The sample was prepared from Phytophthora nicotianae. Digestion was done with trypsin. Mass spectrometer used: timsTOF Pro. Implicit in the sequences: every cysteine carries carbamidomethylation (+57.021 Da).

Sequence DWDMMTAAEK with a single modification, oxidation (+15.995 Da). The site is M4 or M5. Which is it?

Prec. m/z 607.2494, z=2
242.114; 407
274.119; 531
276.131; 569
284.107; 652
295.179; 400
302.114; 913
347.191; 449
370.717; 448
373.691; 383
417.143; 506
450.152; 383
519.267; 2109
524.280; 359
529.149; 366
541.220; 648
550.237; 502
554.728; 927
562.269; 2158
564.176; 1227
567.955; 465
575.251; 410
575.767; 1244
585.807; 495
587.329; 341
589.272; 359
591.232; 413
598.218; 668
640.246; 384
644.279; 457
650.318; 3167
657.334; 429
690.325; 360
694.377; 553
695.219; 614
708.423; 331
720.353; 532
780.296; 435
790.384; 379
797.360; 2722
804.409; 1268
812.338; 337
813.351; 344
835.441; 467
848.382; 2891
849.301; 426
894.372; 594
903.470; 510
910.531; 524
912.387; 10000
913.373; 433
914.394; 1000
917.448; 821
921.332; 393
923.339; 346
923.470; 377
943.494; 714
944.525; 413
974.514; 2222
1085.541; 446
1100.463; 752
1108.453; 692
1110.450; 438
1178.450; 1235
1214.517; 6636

Evidence: b4 at 564.176 and y6 at 650.318. Fits M4. Does not fit M5. DWDM(ox)MTAAEK, with M4 as the site.

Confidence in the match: confident
Explained peaks: 274.119 (a2), 284.107 (b2-18), 302.114 (b2), 347.191 (y3), 417.143 (b3), 519.267 (y5), 541.220 (y9-17^2+), 564.176 (b4), 575.251 (prec-64^2+), 650.318 (y6), 695.219 (b5), 797.360 (y7), 848.382 (y8-64), 849.301 (b7-18), 894.372 (y8-18), 912.387 (y8)